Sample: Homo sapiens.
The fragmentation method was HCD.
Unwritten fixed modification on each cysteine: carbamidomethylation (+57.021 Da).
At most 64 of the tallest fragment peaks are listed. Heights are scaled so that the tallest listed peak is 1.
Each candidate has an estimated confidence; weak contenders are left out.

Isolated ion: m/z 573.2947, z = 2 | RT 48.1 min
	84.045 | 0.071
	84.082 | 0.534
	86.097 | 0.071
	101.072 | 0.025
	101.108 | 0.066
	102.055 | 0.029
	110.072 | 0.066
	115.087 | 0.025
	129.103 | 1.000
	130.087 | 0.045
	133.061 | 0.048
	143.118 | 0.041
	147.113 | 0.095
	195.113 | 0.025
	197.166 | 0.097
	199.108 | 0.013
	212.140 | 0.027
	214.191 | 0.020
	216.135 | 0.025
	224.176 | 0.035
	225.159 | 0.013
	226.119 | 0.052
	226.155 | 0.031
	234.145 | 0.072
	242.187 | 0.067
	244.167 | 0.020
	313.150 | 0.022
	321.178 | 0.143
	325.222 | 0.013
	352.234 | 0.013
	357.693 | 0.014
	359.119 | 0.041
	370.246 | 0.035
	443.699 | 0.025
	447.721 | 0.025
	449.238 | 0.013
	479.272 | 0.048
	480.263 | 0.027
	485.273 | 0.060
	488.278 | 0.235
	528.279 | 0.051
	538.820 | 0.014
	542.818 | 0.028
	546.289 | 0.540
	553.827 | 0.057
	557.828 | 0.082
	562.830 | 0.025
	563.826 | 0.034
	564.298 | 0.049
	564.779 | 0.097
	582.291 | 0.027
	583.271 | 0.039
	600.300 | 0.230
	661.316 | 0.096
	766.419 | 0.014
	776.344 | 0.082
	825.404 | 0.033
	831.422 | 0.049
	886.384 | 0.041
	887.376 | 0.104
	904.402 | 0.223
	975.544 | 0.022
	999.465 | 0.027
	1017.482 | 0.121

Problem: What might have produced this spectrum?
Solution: KIQDDPQSSK [secure]

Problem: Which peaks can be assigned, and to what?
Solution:
* 84.05 = Q-NH3 immonium
* 84.08 = K-NH3 immonium
* 86.10 = L/I immonium
* 101.07 = Q immonium
* 101.11 = a1
* 129.10 = y1-H2O
* 130.09 = y1-NH3
* 147.11 = y1
* 214.19 = a2
* 216.14 = y2-H2O
* 224.18 = b2-H2O
* 225.16 = b2-NH3
* 226.12 = internal-PQ
* 234.15 = y2
* 242.19 = b2
* 313.15 = internal-PQS
* 321.18 = y3
* 352.23 = b3-H2O
* 359.12 = internal-QDD
* 370.25 = b3
* 443.70 = y8-H2O 2+
* 447.72 = b8-H2O 2+
* 449.24 = y4
* 485.27 = b4
* 528.28 = y5-H2O
* 546.29 = y5
* 564.78 = parent-NH3 2+
* 582.29 = b5-H2O
* 583.27 = b5-NH3
* 600.30 = b5
* 661.32 = y6
* 776.34 = y7
* 825.40 = b7
* 886.38 = y8-H2O
* 887.38 = y8-NH3
* 904.40 = y8
* 1017.48 = y9

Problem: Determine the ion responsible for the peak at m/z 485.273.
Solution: Ion: b4. m/z: 485.273. Corresponds to the first 4 residues (KIQD), charge 1+.